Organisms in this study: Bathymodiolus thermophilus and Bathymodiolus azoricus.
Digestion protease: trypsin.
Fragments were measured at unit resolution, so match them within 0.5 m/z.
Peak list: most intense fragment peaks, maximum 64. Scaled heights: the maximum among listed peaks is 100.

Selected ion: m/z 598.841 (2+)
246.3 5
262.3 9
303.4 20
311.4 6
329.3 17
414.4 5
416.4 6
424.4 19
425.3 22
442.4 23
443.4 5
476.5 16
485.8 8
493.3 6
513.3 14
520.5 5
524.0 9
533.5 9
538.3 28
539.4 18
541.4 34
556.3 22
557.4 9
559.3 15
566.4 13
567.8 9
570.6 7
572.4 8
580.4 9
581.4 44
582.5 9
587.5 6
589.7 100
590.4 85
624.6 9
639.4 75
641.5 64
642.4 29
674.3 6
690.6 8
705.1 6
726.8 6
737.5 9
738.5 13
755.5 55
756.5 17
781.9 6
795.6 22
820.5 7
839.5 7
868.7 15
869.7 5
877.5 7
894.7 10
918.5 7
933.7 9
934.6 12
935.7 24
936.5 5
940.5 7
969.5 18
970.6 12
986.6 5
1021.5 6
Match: LNTLNPQIGAR (99%)
Mods: none | Formula: C51H89N17O16 | Monoisotopic mass: 1195.6673 Da | Backbone bonds with an ion: 7 of 10 | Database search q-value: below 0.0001
Annotation: 246.3 is y2; 303.4 is y3; 416.4 is y4; 641.5 is y6; 755.5 is y7; 868.7 is y8; 969.5 is y9; 329.3 is b3; 442.4 is b4; 556.3 is b5; 894.7 is b8; 738.5 is y7-NH3; 311.4 is b3-H2O; 424.4 is b4-H2O; 425.3 is b4-NH3; 538.3 is b5-H2O; 877.5 is b8-NH3; 933.7 is b9-H2O; 934.6 is b9-NH3; 414.4 is a4; 589.7 is p-H2O++; 443.4 is b4 M+1; 557.4 is b5 M+1; 642.4 is y6 M+1; 756.5 is y7 M+1; 869.7 is y8 M+1; 970.6 is y9 M+1